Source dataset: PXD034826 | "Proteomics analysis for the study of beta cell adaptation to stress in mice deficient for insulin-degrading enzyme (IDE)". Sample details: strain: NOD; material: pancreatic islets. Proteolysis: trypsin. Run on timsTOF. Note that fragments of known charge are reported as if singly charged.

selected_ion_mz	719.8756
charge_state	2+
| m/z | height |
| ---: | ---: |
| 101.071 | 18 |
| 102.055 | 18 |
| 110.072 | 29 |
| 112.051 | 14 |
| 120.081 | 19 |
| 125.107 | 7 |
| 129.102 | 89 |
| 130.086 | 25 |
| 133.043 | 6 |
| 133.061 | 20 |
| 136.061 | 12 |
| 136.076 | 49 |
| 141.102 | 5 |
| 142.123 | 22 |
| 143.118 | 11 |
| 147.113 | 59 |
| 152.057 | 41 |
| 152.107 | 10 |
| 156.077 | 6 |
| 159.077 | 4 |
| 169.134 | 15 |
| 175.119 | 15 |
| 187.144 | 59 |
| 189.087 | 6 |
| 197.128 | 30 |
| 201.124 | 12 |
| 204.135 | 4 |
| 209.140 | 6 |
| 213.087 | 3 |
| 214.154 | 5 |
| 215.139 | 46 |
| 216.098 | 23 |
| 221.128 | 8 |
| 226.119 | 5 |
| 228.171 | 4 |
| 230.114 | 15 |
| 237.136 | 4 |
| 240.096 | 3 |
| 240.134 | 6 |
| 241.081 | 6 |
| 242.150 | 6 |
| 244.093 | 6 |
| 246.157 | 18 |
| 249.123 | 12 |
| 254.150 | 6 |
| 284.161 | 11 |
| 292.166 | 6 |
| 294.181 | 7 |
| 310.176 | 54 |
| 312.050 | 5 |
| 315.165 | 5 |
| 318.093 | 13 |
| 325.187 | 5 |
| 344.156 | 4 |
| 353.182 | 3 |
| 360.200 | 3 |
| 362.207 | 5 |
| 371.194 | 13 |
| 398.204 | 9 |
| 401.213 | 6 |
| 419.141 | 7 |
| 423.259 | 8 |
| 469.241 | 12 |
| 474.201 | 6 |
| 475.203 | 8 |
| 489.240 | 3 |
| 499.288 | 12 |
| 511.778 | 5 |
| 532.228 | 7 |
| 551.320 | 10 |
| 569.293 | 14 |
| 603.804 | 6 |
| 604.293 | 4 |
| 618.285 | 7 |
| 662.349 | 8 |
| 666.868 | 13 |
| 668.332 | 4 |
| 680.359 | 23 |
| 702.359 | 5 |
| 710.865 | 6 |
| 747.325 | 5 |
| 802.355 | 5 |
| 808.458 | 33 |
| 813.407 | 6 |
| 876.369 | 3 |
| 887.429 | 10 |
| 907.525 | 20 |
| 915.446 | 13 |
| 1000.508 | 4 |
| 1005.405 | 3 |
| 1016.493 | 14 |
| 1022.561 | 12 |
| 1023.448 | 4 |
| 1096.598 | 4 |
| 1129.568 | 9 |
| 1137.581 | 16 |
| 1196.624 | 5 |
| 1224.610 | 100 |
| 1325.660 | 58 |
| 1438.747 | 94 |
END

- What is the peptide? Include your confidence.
  LTSDDVKEQIYK [99%]

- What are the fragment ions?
  y(1) at 147.113; y(2) at 310.176; y(3) at 423.259; y(4) at 551.320; y(5) at 680.359; y(6) at 808.458; y(7) at 907.525; y(8) at 1022.561; y(8)++ at 511.778; y(9) at 1137.581; y(9)++ at 569.293; y(10) at 1224.610; y(11) at 1325.660; b(2) at 215.139; b(5) at 532.228; b(9) at 1016.493; b(10) at 1129.568; y(1)-H2O at 129.102; y(1)-NH3 at 130.086; y(2)-H2O at 292.166; y(5)-H2O at 662.349; y(10)-H2O++ at 603.804; y(10)-NH3++ at 604.293; b(2)-H2O at 197.128; b(3)-H2O at 284.161; b(7)-H2O++ at 371.194; a(2) at 187.144; prec-H2O++ at 710.865; prec at 1438.747; internal-TS at 189.087; internal-QI-CO at 214.154; internal-VK at 228.171; internal-QI at 242.150; internal-SDD at 318.093; internal-TSDD at 419.141; internal-KEQI at 499.288; Q immonium at 101.071; E immonium at 102.055; Y immonium at 136.076

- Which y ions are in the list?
  y1, y2, y3, y4, y5, y6, y7, y8, y9, y10 and y11.

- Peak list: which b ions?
  b2, b5, b9 and b10.

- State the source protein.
  Small ribosomal subunit protein uS15 (Rps13, P62301), residues 28 to 39.

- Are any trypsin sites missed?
  1, C-terminal to K7.